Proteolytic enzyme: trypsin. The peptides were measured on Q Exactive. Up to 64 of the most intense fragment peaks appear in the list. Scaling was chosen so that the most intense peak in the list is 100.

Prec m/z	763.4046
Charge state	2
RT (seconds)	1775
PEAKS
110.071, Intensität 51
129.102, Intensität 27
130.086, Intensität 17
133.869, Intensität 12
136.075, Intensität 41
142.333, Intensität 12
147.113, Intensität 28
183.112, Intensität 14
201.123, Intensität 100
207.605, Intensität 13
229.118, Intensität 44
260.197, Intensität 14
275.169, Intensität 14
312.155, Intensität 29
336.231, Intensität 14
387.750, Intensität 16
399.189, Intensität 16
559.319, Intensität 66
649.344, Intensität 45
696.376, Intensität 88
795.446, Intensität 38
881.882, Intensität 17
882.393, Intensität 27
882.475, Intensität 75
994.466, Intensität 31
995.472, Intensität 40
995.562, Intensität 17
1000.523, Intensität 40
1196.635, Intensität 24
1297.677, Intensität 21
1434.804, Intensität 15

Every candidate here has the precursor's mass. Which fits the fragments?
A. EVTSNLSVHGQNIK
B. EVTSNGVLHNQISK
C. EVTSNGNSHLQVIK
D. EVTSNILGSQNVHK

EVTSNLSVHGQNIK (A). The number of matched b and y ions is 11 for A, 6 for B, 7 for C and 7 for D.

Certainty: secure
Peak labels: y1 = 147.113, y2 = 260.197, y5 = 559.319, y6 = 696.376, y7 = 795.446, y8 = 882.475, y9 = 995.562, y11 = 1196.635, y12 = 1297.677, y12²⁺ = 649.344, b2 = 229.118, y1-H2O = 129.102, y1-NH3 = 130.086, b3-H2O = 312.155, b4-H2O = 399.189, a2 = 201.123, H immonium = 110.071